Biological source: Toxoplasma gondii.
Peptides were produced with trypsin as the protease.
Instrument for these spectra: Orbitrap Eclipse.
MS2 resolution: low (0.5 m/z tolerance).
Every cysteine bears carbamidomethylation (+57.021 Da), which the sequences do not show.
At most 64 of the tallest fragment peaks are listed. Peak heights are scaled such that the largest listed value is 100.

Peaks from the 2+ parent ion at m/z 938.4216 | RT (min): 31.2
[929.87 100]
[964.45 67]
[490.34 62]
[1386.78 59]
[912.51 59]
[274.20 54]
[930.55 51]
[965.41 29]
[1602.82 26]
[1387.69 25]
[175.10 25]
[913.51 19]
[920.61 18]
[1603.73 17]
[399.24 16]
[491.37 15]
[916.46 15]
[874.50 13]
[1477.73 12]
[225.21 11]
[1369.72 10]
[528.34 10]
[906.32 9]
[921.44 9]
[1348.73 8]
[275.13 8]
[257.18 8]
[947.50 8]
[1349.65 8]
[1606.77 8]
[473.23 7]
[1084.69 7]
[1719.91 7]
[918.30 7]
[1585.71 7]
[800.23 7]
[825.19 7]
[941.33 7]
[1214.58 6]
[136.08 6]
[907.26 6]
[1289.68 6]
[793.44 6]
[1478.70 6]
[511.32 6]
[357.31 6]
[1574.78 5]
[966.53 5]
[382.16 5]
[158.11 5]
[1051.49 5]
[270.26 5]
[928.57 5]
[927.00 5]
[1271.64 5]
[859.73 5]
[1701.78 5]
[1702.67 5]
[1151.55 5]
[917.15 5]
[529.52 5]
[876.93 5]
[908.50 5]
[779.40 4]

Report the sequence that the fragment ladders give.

The neutral mass is 1874.829 Da for the 2+ precursor at m/z 938.4216.

y ladder, read from the C-terminal end, beginning with water plus a proton (19.018):
y1 175.10: +156.08 = R
y2 274.20: +99.10 = V
y4 490.34: +216.14 = a mass that would fit D + T, or E + S
y(n) 912.51: +422.17 = a gap, left open
y(n) 1084.69: +172.18 = a mass that would fit A + T, or D + G
y(n) 1348.73: +264.04 = a mass that would fit T + Y
y(n) 1477.73: +129.00 = E
y(n) 1606.77: +129.04 = E
y(n) 1719.91: +113.14 = L/I
From the last y ion to the whole peptide (MH+): 155.93 = R

b series, read from the N-terminus, beginning at a proton (1.007):
b2 270.26: +269.25 = a mass that would fit L/I + R
b3 399.24: +128.98 = E
b4 528.34: +129.10 = E
b(n) 964.45: +436.11 = a gap, left open
b(n) 1051.49: +87.04 = S
b(n) 1214.58: +163.09 = Y
b(n) 1271.64: +57.06 = G
b(n) 1386.78: +115.14 = D
b(n) 1602.82: +216.04 = a mass that would fit D + T, or E + S
Remaining mass between the last b ion and MH+ - H2O: 255.01 = a mass that would fit R + V

That gives RLEE[gap 264.04][gap 172.18]SYGD[gap 216.04]VR; these steps do not settle the rest. Read L as L or I.

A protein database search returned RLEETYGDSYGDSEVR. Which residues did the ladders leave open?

TY weighs 264.111, for the gap of 264.04.
GD weighs 172.048, for the gap of 172.18.
SE weighs 216.075, for the gap of 216.04.
Whole peptide: calculated 1874.828 Da, measured 1874.829.

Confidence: 99%
Assignments: 929.87 (prec-H2O++) | 964.45 (b8) | 490.34 (y4) | 1386.78 (b12) | 912.51 (y8) | 274.20 (y2) | 965.41 (b8 M+1) | 1602.82 (b14) | 1387.69 (b12 M+1) | 175.10 (y1) | 913.51 (y8 M+1) | 1603.73 (b14 M+1) | 399.24 (b3) | 491.37 (y4 M+1) | 1477.73 (y13) | 1369.72 (b12-NH3) | 528.34 (b4) | 1348.73 (y12) | 257.18 (y2-NH3) | 947.50 (b8-NH3) | 1349.65 (y12 M+1) | 1606.77 (y14) | 473.23 (y4-NH3) | 1084.69 (y10) | 1719.91 (y15) | 1585.71 (b14-NH3) | 1214.58 (b10) | 136.08 (immonium Y) | 1478.70 (y13 M+1) | 511.32 (b4-NH3) | 1574.78 (a14) | 382.16 (b3-NH3) | 158.11 (y1-NH3) | 1051.49 (b9) | 270.26 (b2) | 1271.64 (b11) | 529.52 (b4 M+1)